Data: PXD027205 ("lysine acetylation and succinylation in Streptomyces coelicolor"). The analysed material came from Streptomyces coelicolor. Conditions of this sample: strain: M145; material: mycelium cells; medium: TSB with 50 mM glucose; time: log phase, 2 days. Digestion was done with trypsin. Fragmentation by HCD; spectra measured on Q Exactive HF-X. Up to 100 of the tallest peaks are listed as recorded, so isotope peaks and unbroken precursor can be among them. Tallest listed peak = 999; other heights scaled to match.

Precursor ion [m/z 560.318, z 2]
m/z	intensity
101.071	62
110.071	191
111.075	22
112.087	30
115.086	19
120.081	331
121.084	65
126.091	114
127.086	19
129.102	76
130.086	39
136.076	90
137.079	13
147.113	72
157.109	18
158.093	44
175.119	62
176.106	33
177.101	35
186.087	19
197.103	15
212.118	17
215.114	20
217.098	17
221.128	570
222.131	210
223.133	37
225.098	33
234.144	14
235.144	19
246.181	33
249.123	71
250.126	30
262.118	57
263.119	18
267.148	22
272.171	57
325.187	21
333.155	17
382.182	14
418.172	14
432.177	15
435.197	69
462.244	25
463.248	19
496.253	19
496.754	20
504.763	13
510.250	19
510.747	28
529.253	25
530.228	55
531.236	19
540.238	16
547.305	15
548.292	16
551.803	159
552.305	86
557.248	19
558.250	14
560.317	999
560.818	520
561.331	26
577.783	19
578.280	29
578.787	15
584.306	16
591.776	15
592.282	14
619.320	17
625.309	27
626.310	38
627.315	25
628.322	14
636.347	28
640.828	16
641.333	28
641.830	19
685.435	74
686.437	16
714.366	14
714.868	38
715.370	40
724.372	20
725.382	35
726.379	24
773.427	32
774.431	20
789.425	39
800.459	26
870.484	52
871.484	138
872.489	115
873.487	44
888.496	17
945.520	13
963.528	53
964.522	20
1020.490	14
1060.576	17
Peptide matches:
- RYDLAK[Acetyl]VGR (confident)
Modifications: acetylation on K6 | Molecular formula: C49H82N16O14 | Theoretical neutral mass: 1118.6196 Da | Backbone bonds with an ion: 8 of 8 | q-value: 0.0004 | Protein's organism: Streptomyces coelicolor | Neutral mass: 1118.621 Da
Assigned peaks:
175.119,y1
685.435,y6
800.459,y7
963.528,y8
435.197,b3
548.292,b4
619.320,b5
789.425,b6
888.496,b7
945.520,b8
157.109,y1-H2O
158.093,y1-NH3
215.114,y2-NH3
418.172,b3-NH3
870.484,b7-H2O
551.803,p-NH3++
560.317,p++
112.087,immonium R-NH3
126.091,immonium K(ac)-NH3
136.076,immonium Y
137.079,immonium Y isotope
552.305,p-NH3++ isotope
560.818,p++ isotope
686.437,y6 isotope